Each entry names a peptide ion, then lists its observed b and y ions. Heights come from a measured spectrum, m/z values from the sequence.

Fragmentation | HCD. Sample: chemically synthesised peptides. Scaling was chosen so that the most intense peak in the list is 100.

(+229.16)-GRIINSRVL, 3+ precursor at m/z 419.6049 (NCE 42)
m/z 132.102, Int. 19 y1
m/z 222.150, Int. 67 b2 2+
m/z 231.170, Int. 11 y2
m/z 278.692, Int. 8 b3 2+
m/z 287.192, Int. 22 b1
m/z 335.234, Int. 13 b4 2+
m/z 387.271, Int. 8 y3
m/z 392.256, Int. 36 b5 2+
m/z 435.772, Int. 40 b6 2+
m/z 443.293, Int. 8 b2
m/z 474.303, Int. 27 y4
m/z 556.377, Int. 3 b3
m/z 588.346, Int. 100 y5
m/z 669.461, Int. 2 b4
m/z 701.430, Int. 43 y6
m/z 783.504, Int. 3 b5
m/z 814.515, Int. 13 y7
m/z 870.536, Int. 5 b6

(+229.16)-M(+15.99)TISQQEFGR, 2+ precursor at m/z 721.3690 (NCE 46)
m/z 175.119, Int. 100 y1
m/z 232.140, Int. 26 y2
m/z 377.206, Int. 13 b1
m/z 379.209, Int. 88 y3
m/z 478.253, Int. 13 b2
m/z 508.251, Int. 14 y4
m/z 591.337, Int. 10 b3
m/z 636.310, Int. 14 y5
m/z 678.369, Int. 6 b4
m/z 764.369, Int. 15 y6
m/z 806.428, Int. 3 b5
m/z 851.401, Int. 23 y7
m/z 964.485, Int. 100 y8
m/z 1063.529, Int. 2 b7
m/z 1065.532, Int. 25 y9

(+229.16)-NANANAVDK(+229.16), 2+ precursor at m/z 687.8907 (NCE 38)
m/z 344.213, Int. 27 b1
m/z 376.276, Int. 100 y1
m/z 415.250, Int. 19 b2
m/z 491.303, Int. 20 y2
m/z 529.293, Int. 17 b3
m/z 590.371, Int. 11 y3
m/z 600.330, Int. 13 b4
m/z 661.408, Int. 12 y4
m/z 714.373, Int. 19 b5
m/z 775.451, Int. 9 y5
m/z 785.410, Int. 22 b6
m/z 846.488, Int. 8 y6
m/z 884.479, Int. 14 b7
m/z 960.531, Int. 10 y7
m/z 999.506, Int. 36 b8
m/z 1031.568, Int. 10 y8

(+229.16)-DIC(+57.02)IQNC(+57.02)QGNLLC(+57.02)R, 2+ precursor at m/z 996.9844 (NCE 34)
m/z 175.119, Int. 31 y1
m/z 335.150, Int. 18 y2
m/z 345.197, Int. 100 b1
m/z 448.234, Int. 11 y3
m/z 458.281, Int. 34 b2
m/z 561.318, Int. 11 y4
m/z 618.312, Int. 68 b3
m/z 675.361, Int. 6 y5
m/z 731.396, Int. 37 b4
m/z 732.382, Int. 21 y6
m/z 859.455, Int. 42 b5
m/z 860.441, Int. 17 y7
m/z 973.497, Int. 20 b6
m/z 1020.471, Int. 18 y8
m/z 1133.528, Int. 9 b7
m/z 1134.514, Int. 26 y9
m/z 1261.587, Int. 5 b8
m/z 1262.573, Int. 21 y10
m/z 1375.657, Int. 14 y11
m/z 1535.688, Int. 11 y12
m/z 1545.735, Int. 5 b11
m/z 1648.772, Int. 8 y13

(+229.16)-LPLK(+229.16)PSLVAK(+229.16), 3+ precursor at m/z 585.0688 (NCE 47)
m/z 343.254, Int. 100 b1
m/z 376.276, Int. 62 y1
m/z 440.307, Int. 10 b2
m/z 447.313, Int. 46 y2
m/z 455.828, Int. 11 b4 2+
m/z 546.381, Int. 23 y3
m/z 547.871, Int. 7 b6 2+
m/z 553.391, Int. 9 b3
m/z 600.908, Int. 6 y7 2+
m/z 604.413, Int. 5 b7 2+
m/z 659.465, Int. 8 y4
m/z 705.976, Int. 9 y9 2+
m/z 746.497, Int. 9 y5
m/z 843.550, Int. 42 y6

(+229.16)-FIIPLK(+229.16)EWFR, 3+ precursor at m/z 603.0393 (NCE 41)
m/z 175.119, Int. 55 y1
m/z 322.187, Int. 8 y2
m/z 377.239, Int. 69 b1
m/z 490.323, Int. 100 b2
m/z 497.787, Int. 2 y5 2+
m/z 508.267, Int. 32 y3
m/z 554.329, Int. 2 y6 2+
m/z 585.904, Int. 22 b6 2+
m/z 602.856, Int. 47 y7 2+
m/z 637.309, Int. 9 y4
m/z 650.426, Int. 44 b7 2+
m/z 659.398, Int. 19 y8 2+
m/z 700.460, Int. 2 b4
m/z 715.940, Int. 9 y9 2+
m/z 743.465, Int. 8 b8 2+
m/z 813.544, Int. 5 b5
m/z 817.000, Int. 9 b9 2+
m/z 994.567, Int. 5 y5
m/z 1107.651, Int. 5 y6
m/z 1204.704, Int. 68 y7
m/z 1317.788, Int. 12 y8
m/z 1430.872, Int. 4 y9

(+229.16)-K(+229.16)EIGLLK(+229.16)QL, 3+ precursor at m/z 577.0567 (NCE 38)
m/z 132.102, Int. 1 y1
m/z 260.160, Int. 6 y2
m/z 294.218, Int. 15 b1 2+
m/z 358.739, Int. 100 b2 2+
m/z 415.281, Int. 42 b3 2+
m/z 443.792, Int. 44 b4 2+
m/z 500.334, Int. 54 b5 2+
m/z 556.876, Int. 39 b6 2+
m/z 587.428, Int. 6 b1
m/z 617.418, Int. 38 y3
m/z 716.471, Int. 8 b2
m/z 730.502, Int. 31 y4
m/z 735.505, Int. 11 b7 2+
m/z 829.555, Int. 5 b3
m/z 843.586, Int. 8 y5
m/z 886.576, Int. 7 b4
m/z 900.608, Int. 30 y6
m/z 999.660, Int. 10 b5
m/z 1013.692, Int. 10 y7
m/z 1112.744, Int. 8 b6
m/z 1142.735, Int. 6 y8

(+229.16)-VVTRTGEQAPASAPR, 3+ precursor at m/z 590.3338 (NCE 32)
m/z 175.119, Int. 22 y1
m/z 272.172, Int. 12 y2
m/z 299.669, Int. 40 y6 2+
m/z 329.239, Int. 17 b1
m/z 335.188, Int. 4 y7 2+
m/z 343.232, Int. 14 b4 2+
m/z 393.755, Int. 4 b5 2+
m/z 422.266, Int. 5 b6 2+
m/z 428.307, Int. 9 b2
m/z 430.241, Int. 8 y4
m/z 486.787, Int. 62 b7 2+
m/z 501.278, Int. 7 y5
m/z 529.355, Int. 5 b3
m/z 550.817, Int. 21 b8 2+
m/z 586.335, Int. 53 b9 2+
m/z 598.331, Int. 100 y6
m/z 620.823, Int. 4 y12 2+
m/z 634.862, Int. 6 b10 2+
m/z 669.368, Int. 25 y7
m/z 670.380, Int. 20 b11 2+
m/z 671.347, Int. 12 y13 2+
m/z 713.896, Int. 55 b12 2+
m/z 720.881, Int. 40 y14 2+
m/z 749.415, Int. 91 b13 2+
m/z 797.426, Int. 25 y8
m/z 797.941, Int. 13 b14 2+
m/z 1084.538, Int. 8 y11

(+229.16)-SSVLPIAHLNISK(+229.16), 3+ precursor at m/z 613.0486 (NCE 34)
m/z 317.202, Int. 2 b1
m/z 376.276, Int. 14 y1
m/z 404.234, Int. 3 b2
m/z 463.308, Int. 60 y2
m/z 470.793, Int. 29 y6 2+
m/z 503.303, Int. 18 b3
m/z 506.311, Int. 8 y7 2+
m/z 517.813, Int. 86 b8 2+
m/z 574.355, Int. 31 b9 2+
m/z 576.392, Int. 31 y3
m/z 611.379, Int. 9 y9 2+
m/z 616.387, Int. 71 b4
m/z 631.377, Int. 35 b10 2+
m/z 687.919, Int. 12 b11 2+
m/z 690.435, Int. 100 y4
m/z 713.440, Int. 6 b5
m/z 731.435, Int. 2 b12 2+
m/z 803.519, Int. 52 y5
m/z 826.524, Int. 28 b6
m/z 897.561, Int. 77 b7
m/z 940.578, Int. 9 y6
m/z 1011.615, Int. 5 y7
m/z 1034.620, Int. 3 b8
m/z 1221.752, Int. 3 y9

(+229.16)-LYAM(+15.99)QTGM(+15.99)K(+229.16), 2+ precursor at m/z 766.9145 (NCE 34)
m/z 343.254, Int. 100 b1
m/z 376.276, Int. 31 y1
m/z 506.318, Int. 54 b2
m/z 523.311, Int. 3 y2
m/z 577.355, Int. 43 b3
m/z 580.333, Int. 17 y3
m/z 681.380, Int. 16 y4
m/z 724.390, Int. 11 b4
m/z 809.439, Int. 8 y5
m/z 852.449, Int. 5 b5
m/z 953.496, Int. 4 b6
m/z 956.474, Int. 3 y6
m/z 1010.518, Int. 3 b7
m/z 1027.511, Int. 4 y7
m/z 1157.553, Int. 1 b8
m/z 1190.575, Int. 4 y8